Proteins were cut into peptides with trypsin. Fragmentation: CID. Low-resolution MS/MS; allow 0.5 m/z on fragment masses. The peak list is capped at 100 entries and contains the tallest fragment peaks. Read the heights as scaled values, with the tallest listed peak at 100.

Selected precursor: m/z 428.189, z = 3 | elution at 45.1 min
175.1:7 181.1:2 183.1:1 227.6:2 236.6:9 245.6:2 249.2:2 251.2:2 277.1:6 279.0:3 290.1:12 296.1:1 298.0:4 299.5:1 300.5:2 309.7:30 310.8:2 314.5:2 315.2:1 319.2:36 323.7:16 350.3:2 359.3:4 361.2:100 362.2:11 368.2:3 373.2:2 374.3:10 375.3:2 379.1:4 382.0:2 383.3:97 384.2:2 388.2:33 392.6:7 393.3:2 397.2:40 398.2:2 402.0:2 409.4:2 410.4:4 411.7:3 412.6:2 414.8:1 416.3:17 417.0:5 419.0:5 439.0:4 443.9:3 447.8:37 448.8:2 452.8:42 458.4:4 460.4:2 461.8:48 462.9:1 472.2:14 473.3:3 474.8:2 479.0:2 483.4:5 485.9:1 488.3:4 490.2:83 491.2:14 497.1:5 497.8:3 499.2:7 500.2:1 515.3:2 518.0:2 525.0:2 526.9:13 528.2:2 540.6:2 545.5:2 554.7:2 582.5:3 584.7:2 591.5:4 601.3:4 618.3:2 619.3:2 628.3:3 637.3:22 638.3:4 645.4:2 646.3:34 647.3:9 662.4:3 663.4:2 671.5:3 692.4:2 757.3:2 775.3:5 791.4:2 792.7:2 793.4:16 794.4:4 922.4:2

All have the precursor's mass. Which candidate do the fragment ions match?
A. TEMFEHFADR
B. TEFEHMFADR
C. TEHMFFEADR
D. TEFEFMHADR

C, sequence TEHMFFEADR.

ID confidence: confident, 99%
Labelled peaks: y1 = 175.1, y2 = 290.1, y5++ = 319.2, b5++ = 323.7, y3 = 361.2, y3 isotope = 362.2, b3 = 368.2, b6-H2O++ = 388.2, b6++ = 397.2, b7-H2O++ = 452.8, y7++ = 458.4, b7++ = 461.8, y4-H2O = 472.2, y4 = 490.2, y4 isotope = 491.2, b4 = 499.2, b4 isotope = 500.2, y8++ = 526.9, b9++ = 554.7, b5-H2O = 628.3, y5 = 637.3, y5 isotope = 638.3, b5 = 646.3, b5 isotope = 647.3, b6-H2O = 775.3, b6 = 793.4, b6 isotope = 794.4, b7 = 922.4